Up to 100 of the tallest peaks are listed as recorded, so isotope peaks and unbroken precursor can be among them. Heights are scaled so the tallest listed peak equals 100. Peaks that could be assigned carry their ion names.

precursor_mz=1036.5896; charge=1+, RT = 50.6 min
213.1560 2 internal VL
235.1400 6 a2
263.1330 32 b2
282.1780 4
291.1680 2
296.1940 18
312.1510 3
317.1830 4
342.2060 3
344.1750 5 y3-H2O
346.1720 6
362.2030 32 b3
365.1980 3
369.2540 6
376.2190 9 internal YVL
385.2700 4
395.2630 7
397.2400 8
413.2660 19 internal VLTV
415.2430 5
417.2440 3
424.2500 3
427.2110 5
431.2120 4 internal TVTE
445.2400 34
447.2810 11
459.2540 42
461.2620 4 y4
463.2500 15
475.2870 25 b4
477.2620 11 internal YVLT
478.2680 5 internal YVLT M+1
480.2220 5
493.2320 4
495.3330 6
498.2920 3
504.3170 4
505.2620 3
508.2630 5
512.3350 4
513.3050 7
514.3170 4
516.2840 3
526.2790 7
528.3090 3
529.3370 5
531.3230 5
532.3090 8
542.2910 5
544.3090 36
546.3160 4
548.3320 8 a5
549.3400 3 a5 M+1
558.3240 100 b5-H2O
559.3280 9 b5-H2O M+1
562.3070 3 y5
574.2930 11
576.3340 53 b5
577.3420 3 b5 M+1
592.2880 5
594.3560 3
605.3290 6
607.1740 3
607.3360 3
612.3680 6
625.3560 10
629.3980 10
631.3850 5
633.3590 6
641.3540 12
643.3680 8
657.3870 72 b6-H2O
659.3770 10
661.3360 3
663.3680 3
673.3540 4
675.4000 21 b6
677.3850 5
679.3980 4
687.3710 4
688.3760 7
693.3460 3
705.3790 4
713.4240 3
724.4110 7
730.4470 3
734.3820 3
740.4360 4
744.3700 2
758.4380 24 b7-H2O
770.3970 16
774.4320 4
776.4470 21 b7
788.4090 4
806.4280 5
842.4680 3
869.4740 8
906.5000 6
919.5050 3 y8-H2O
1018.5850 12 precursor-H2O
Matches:
#1 VYVLTVTEI 80%
#2 VYVLTVTEL 20%
Neutral mass: 1035.582 Da

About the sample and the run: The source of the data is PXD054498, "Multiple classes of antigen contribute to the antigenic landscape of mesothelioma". Species sampled: Homo sapiens. Recorded for this sample: material: pleural effusion cells; clinical group: epithelioid malignant pleural mesothelioma; extract: HLA class I peptides (W6/32 immunoprecipitation). Was there a digestion step? No, the peptides were measured without protease treatment. For these measurements the instrument was Bruker Daltonics timsTOF series.